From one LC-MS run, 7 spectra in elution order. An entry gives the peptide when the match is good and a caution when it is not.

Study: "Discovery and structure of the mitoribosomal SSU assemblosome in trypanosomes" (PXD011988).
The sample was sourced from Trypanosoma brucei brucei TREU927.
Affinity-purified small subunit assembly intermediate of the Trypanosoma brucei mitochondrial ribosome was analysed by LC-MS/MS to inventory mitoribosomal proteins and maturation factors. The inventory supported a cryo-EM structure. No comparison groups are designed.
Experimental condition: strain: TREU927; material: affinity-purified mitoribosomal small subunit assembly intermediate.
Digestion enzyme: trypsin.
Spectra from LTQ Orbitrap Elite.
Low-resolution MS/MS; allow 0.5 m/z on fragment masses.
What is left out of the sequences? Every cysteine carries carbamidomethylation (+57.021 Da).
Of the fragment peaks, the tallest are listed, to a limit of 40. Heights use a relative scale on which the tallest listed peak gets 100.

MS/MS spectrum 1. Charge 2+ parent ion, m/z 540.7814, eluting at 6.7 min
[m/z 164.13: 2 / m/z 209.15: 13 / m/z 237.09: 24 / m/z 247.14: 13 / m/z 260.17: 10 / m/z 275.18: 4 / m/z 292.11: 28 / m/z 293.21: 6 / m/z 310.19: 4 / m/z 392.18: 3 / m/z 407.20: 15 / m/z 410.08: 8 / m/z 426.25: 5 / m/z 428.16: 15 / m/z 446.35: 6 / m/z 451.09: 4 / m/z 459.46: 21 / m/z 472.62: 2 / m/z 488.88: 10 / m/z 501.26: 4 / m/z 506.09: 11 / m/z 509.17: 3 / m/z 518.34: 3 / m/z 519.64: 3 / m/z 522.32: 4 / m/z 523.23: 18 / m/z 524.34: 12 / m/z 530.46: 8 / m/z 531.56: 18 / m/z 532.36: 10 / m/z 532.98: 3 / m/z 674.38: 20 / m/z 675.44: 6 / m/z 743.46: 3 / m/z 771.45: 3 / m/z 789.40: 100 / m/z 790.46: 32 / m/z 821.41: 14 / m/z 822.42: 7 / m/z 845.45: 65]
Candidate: YKN(+0.98)EVGEIK 99%
Mods: deamidation on N3 | Share of listed intensity explained: 52%
Fragment ions:
m/z 789.40: y(7)+
m/z 790.46: y(7)+ isotope
m/z 292.11: b(2)+
m/z 459.46: y(8)++
m/z 674.38: y(6)+
m/z 428.16: y(4)-H2O+
m/z 407.20: b(3)+
m/z 821.41: b(7)+
m/z 260.17: y(2)+
m/z 822.42: b(7)+ isotope
m/z 446.35: y(4)+
m/z 275.18: b(2)-NH3+
m/z 771.45: y(7)-H2O+
m/z 518.34: b(4)-H2O+

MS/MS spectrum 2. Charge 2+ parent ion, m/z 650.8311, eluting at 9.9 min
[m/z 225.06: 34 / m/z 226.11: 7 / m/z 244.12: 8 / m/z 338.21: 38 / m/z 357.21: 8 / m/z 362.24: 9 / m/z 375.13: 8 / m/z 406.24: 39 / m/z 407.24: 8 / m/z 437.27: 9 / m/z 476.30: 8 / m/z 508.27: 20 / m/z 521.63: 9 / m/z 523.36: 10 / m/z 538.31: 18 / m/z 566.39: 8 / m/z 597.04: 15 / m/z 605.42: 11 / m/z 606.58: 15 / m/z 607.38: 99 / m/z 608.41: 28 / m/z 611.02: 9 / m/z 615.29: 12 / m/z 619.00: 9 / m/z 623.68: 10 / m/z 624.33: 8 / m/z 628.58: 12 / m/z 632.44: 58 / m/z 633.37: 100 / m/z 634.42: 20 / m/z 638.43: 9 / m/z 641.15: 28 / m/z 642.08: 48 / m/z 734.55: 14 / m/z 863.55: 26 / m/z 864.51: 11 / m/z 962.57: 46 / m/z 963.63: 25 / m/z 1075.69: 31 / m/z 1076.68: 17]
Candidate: SHIVEEESTLR via the M+1 peak 99%
Mods: none | Share of listed intensity explained: 33%
Fragment ions:
m/z 962.57: y(8)+
m/z 338.21: b(3)+
m/z 225.06: b(2)+
m/z 1075.69: y(9)+
m/z 863.55: y(7)+
m/z 963.63: y(8)+ isotope
m/z 538.31: y(9)++ or a(5)+
m/z 1076.68: y(9)+ isotope
m/z 734.55: y(6)+
m/z 605.42: y(5)+
m/z 864.51: y(7)+ isotope
m/z 437.27: b(4)+
m/z 476.30: y(4)+
m/z 566.39: b(5)+

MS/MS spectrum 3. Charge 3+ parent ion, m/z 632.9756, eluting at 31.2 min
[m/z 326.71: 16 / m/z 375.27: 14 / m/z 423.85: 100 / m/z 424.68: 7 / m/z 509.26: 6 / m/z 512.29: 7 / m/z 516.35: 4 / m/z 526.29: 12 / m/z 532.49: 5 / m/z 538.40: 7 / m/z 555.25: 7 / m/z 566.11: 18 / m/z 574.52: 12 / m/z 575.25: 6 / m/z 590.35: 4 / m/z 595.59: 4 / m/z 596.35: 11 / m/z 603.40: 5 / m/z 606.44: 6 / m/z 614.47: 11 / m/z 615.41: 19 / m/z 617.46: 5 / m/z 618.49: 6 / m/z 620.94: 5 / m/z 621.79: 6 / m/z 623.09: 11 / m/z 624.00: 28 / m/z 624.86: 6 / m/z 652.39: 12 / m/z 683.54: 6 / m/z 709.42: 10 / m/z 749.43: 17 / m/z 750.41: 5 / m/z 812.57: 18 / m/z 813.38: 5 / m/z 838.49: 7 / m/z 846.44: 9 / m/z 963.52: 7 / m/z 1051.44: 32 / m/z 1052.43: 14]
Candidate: LCEETGEPLPPPPPVSR plus a sodium ion in place of a proton (+21.982 Da), site not determined 40%
Fragment ions:
m/z 423.85: y(8)++
m/z 1051.44: b(9)+
m/z 812.57: y(15)++
m/z 749.43: y(7)+
m/z 326.71: y(6)++
m/z 1052.43: b(9)+ isotope
m/z 375.27: y(7)++ or a(3)+
m/z 526.29: b(9)++
m/z 652.39: y(6)+
m/z 623.09: b(11)++
m/z 614.47: b(11)-H2O++
m/z 846.44: y(8)+
m/z 555.25: y(5)+
m/z 683.54: y(13)++
m/z 750.41: y(7)+ isotope

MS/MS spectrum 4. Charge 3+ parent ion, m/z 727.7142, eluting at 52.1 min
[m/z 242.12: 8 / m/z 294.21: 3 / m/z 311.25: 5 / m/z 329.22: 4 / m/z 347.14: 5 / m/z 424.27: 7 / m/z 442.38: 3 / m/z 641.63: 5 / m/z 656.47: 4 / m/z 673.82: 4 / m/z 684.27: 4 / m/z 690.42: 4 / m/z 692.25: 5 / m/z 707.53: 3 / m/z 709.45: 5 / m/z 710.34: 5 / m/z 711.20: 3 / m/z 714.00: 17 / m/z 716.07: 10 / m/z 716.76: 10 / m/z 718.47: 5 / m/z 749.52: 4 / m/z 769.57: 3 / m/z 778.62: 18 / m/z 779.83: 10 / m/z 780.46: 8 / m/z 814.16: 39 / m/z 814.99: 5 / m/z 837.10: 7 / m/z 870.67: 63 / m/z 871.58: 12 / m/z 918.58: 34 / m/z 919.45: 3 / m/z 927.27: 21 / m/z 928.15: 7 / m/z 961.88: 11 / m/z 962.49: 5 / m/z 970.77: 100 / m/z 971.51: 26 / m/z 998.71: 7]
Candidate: IQSIIAEN(+0.98)TVENVALSHWR 35%
Fragment ions:
m/z 970.77: y(17)++
m/z 870.67: y(15)++
m/z 814.16: y(14)++
m/z 971.51: b(9)+
m/z 927.27: y(16)++
m/z 778.62: y(13)++
m/z 714.00: y(12)++
m/z 961.88: y(17)-H2O++ or y(17)-NH3++
m/z 242.12: b(2)+
m/z 424.27: b(4)-H2O+
m/z 311.25: b(3)-H2O+
m/z 656.47: y(11)++
m/z 329.22: b(3)+
m/z 442.38: b(4)+

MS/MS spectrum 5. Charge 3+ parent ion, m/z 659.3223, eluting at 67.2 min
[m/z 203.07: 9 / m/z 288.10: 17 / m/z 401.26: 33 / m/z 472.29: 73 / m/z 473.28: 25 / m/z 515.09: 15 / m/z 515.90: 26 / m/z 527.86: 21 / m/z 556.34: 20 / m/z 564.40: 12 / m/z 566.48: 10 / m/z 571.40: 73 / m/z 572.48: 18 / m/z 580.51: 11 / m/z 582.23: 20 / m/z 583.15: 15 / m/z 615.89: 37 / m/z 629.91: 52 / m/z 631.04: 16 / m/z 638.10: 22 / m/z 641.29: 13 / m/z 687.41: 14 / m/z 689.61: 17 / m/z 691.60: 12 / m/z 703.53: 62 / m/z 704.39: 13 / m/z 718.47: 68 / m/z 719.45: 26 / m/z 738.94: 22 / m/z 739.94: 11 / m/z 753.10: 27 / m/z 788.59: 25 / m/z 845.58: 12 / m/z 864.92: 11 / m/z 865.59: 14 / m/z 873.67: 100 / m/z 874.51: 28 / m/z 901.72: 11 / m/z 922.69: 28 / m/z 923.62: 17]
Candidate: VMPHCN(+0.98)GGAEGFFVALLR 90%
Mods: deamidation on N6 | Share of listed intensity explained: 68%
Fragment ions:
m/z 873.67: y(16)++
m/z 571.40: y(5)+
m/z 472.29: y(4)+
m/z 718.47: y(6)+
m/z 703.53: b(13)++
m/z 629.91: b(12)++
m/z 401.26: y(3)+
m/z 922.69: y(8)+
m/z 753.10: b(14)++
m/z 719.45: y(6)+ isotope
m/z 788.59: b(15)++
m/z 473.28: y(4)+ isotope
m/z 527.86: b(10)++
m/z 556.34: b(11)++
m/z 572.48: y(5)+ isotope
m/z 923.62: y(8)+ isotope
m/z 288.10: y(2)+
m/z 865.59: y(7)+
m/z 901.72: b(17)++
m/z 203.07: a(2)+

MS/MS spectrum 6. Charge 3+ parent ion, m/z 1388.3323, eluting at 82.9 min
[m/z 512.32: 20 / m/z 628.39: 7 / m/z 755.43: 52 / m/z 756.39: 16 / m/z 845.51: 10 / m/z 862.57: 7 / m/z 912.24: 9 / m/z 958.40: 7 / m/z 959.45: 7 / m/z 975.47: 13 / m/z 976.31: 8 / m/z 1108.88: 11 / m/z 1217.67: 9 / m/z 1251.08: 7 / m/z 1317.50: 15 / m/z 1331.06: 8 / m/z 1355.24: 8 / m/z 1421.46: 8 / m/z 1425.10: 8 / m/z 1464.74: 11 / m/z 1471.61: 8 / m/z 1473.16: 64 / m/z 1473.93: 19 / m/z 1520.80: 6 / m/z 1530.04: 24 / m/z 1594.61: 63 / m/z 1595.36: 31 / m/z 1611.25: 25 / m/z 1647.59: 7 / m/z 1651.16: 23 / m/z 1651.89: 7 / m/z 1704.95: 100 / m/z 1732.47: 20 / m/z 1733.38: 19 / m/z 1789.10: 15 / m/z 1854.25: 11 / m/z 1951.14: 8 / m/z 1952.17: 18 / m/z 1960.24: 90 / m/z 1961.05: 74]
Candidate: NIDLGWYLPTLDTCPIHSDEELMQ(+0.98)VLHTDPGIEDPK 85% or NIDLGWYLPTLDTCPIHSDEELMQVLHTDPGIEDPK via the M+1 peak 5%
Either deamidation, or the instrument picked a heavier isotope.
Mods: deamidation on Q24 | Share of listed intensity explained: 55%
Fragment ions, taking the likeliest candidate:
m/z 1704.95: b(29)++
m/z 1960.24: b(34)++ or y(34)-NH3++
m/z 1594.61: y(28)++
m/z 755.43: y(7)+
m/z 1651.16: y(29)++
m/z 1952.17: y(17)+
m/z 756.39: y(7)+ isotope
m/z 975.47: b(8)+
m/z 1854.25: y(32)++
m/z 1108.88: y(10)+
m/z 845.51: b(7)-NH3+
m/z 912.24: y(16)++
m/z 1217.67: y(31)+++
m/z 1331.06: y(23)++
m/z 1471.61: b(25)++
m/z 976.31: b(8)+ isotope
m/z 958.40: b(8)-NH3+
m/z 862.57: b(7)+
m/z 1647.59: b(28)++
m/z 1251.08: y(22)++

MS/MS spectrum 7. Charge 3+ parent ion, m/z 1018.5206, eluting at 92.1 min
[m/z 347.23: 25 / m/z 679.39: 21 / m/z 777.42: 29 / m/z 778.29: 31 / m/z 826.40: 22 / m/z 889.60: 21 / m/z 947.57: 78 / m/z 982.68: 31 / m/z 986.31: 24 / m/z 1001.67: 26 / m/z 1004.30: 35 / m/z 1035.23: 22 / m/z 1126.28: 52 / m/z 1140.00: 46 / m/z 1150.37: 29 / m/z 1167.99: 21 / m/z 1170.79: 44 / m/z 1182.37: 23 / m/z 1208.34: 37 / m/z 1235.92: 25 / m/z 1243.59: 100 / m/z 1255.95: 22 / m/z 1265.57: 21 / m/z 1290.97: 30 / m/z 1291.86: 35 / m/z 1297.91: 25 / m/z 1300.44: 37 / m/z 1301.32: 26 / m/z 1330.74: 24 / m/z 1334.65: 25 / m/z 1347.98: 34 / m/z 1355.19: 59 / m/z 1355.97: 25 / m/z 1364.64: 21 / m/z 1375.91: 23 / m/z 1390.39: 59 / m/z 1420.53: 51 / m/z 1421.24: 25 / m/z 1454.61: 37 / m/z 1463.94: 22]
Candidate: no peptide assigned